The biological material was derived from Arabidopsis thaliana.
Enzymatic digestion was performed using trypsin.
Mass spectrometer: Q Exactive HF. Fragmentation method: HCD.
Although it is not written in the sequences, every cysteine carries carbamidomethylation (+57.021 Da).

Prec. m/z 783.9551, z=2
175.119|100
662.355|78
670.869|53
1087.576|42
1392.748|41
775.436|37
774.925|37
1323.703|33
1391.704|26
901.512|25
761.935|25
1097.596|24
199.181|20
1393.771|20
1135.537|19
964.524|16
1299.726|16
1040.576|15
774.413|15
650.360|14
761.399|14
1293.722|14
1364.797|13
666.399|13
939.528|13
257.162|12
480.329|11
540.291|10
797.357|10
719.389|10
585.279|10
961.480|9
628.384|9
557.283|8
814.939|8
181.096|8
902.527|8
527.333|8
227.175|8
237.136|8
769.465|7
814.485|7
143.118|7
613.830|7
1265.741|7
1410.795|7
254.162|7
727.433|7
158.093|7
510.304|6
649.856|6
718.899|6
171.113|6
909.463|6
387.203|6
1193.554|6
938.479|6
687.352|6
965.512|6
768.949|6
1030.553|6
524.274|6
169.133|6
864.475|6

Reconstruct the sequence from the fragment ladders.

Since the precursor at m/z 783.9551 has charge 2+, its neutral mass is 1565.896 Da.

From the C-terminus, the y series, with water plus one proton (19.018) as its origin:
y1 175.119: +156.101 = R
y? 527.333: +352.214 = a gap (residues unknown)
y? 628.384: +101.051 = T
y? 814.485: +186.101 = a mass that would fit S + V
y? 901.512: +87.027 = S
y? 1030.553: +129.041 = E
y? 1087.576: +57.023 = G
What remains between the final y ion and the whole peptide (MH+)? 479.33 = a gap (residues unknown)

We read the b series from the N-terminus, starting from a proton (1.007):
b2 227.175: +226.168 = a gap consistent with L/I + L/I
b4 480.329: +253.154 = a mass that would fit P + R
b? 666.399: +186.070 = a mass that would fit W, or A + D, or E + G
b? 939.528: +273.129 = a mass that would fit C(+57.02) + L/I, or S + W
b? 1040.576: +101.048 = T
b? 1097.596: +57.020 = G
b? 1293.722: +196.126 = a mass that would fit P + V
(MH+ - H2O) less the final b ion: 255.17 = a mass that would fit R + V

Given the precursor mass, the b ion at 1293.722 and the y ion at 175.119 break bonds that are 99.07 apart: V

Sequence with mass gaps: [226.168 Da][253.154 Da]GES[186.101 Da]TG[196.126 Da]VR.

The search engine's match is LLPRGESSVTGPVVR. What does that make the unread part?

The gap of 226.168 is LL, calculated 226.168.
The gap of 253.154 is PR, calculated 253.154.
The gap of 186.101 is SV, calculated 186.100.
The gap of 196.126 is PV, calculated 196.121.
Its calculated mass is 1565.889 Da, and the precursor gives 1565.896.

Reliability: 99%
Fragment matches: {"y1": 175.119, "y5": 527.333, "y6": 628.384, "y8": 814.485, "y9": 901.512, "y10": 1030.553, "y11": 1087.576, "y13^2": 670.869, "b2": 227.175, "b4": 480.329, "b6": 666.399, "b9": 939.528, "b10": 1040.576, "b11": 1097.596, "b13": 1293.722, "y1-NH3": 158.093, "y2-NH3": 257.162, "y5-NH3": 510.304, "y12-NH3^2": 613.830, "y13-NH3": 1323.703, "y13-NH3^2": 662.355, "y14-NH3^2": 718.899, "b11-H2O^2": 540.291, "a2": 199.181, "precursor-NH3^2": 775.436, "internal PR": 254.162}